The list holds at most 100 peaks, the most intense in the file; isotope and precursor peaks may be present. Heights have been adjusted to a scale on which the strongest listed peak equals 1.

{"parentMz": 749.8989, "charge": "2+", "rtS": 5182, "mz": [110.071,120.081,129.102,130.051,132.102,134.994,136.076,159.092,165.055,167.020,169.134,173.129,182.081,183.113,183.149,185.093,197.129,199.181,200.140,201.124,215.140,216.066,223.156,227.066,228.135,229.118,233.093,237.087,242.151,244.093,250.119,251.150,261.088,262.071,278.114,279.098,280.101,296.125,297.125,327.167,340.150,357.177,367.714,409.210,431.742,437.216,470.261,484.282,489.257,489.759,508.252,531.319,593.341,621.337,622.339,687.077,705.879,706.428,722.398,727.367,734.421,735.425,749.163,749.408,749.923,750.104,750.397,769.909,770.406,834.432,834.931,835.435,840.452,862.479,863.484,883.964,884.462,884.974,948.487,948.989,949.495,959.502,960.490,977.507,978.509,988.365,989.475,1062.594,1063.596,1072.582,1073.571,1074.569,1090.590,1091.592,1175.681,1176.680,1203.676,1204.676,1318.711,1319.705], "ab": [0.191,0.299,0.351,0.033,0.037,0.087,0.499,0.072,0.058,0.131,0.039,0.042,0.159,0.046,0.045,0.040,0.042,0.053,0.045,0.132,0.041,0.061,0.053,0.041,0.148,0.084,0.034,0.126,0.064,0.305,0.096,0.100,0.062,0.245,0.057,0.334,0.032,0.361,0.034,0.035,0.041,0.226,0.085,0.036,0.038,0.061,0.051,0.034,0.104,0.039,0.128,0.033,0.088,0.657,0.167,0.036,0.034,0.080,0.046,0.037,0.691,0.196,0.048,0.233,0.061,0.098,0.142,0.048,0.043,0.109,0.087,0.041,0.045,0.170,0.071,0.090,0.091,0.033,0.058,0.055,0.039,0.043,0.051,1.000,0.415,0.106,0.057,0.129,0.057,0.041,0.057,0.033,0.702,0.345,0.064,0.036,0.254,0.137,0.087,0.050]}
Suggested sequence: HLGEALIQDLINY
Est. probability: 99%
Formula: C68H107N17O21
Share of listed intensity explained: 68%
Cleavages seen: 10 of 12
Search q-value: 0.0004
From protein: Phosphomannomutase 2 (PMM2, O15305)
Residues: 90-102
Organism: Homo sapiens
Order not fixed by the main ion series: H1-L2, G3-E4
Annotation: y1 +Y = 182.081 | y2 +N = 296.125 | y3 +I = 409.210 | y9 = 1062.594 | b2 +HL = 251.150 | b4 +GE = 437.216 | b5 +A = 508.252 | b6 +L = 621.337 | b7 +I = 734.421 | b7++ = 367.714 | b8 +Q = 862.479 | b8++ = 431.742 | b9 +D = 977.507 | b9++ = 489.257 | b10 +L = 1090.590 | b11 +I = 1203.676 | y2-H2O = 278.114 | y2-NH3 = 279.098 | b9-H2O = 959.502 | b10-H2O = 1072.582 | b10-NH3 = 1073.571 | b11-H2O++ = 593.341 | a2 = 223.156 | a7 = 706.428 | a11 = 1175.681 | int(IN-CO) = 200.140 | int(DL-CO) = 201.124 | int(IN) = 228.135 | int(DL) = 229.118 | int(IQ) = 242.151 | int(QD) = 244.093 | int(IQD) = 357.177 | int(LIQD) = 470.261 | immonium H = 110.071 | immonium Y = 136.076 | y2-NH3 isotope = 280.101 | y2 isotope = 297.125 | b9++ isotope = 489.759 | b6 isotope = 622.339 | b7 isotope = 735.425 | b8 isotope = 863.484 | b9 isotope = 978.509 | y9 isotope = 1063.596 | b10-NH3 isotope = 1074.569 | b10 isotope = 1091.592 | a11 isotope = 1176.680 | b11 isotope = 1204.676

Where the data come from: The study covers Escherichia coli and Homo sapiens. Conditions of this sample: strain: A549; material: cells. Protease digestion: not performed. The instrument was Orbitrap Exploris 480, and the fragmentation method was HCD.